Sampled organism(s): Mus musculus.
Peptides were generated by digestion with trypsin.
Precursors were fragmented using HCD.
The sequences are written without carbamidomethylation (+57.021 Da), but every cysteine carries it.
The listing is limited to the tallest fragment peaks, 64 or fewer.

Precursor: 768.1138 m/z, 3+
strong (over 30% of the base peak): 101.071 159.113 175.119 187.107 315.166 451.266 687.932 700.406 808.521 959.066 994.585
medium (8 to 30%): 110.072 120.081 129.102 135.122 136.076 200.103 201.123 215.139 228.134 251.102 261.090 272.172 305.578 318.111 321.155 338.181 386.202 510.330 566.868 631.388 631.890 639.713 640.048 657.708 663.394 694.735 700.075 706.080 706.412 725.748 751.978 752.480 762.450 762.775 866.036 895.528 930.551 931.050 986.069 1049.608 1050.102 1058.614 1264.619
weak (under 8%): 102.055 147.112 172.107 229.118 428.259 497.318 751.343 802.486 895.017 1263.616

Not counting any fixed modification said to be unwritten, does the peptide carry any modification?
Modifications to report: none.

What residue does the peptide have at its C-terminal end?
Lysine [K].

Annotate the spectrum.
147.112  y1+ +K
497.318  y4+ +PRP
510.330  y9++
566.868  y10++ +I
631.388  y11++ +E
687.932  y12++ +I
751.978  y13++ +K
808.521  y14++ +L
866.036  y15++ +D
930.551  y16++ +E
959.066  y17++ +G
994.585  y18++ +A
663.394  y18+++
1058.614  y19++ +Q
706.080  y19+++
187.107  b2+ +SV
315.166  b3+ +Q
386.202  b4+ +A
129.102  y1-H2O+
986.069  y18-NH3++
1049.608  y19-H2O++
1050.102  y19-NH3++
159.113  a2+
172.107  internal QA-CO
200.103  internal QA
201.123  internal DL-CO
228.134  internal VQ
229.118  internal DL
101.071  Q immonium
102.055  E immonium
631.890  y11++ isotope
706.412  y19+++ isotope
752.480  y13++ isotope
931.050  y16++ isotope

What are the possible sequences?
SVQAGEDLKIEIPVIGRPRPK - 0.99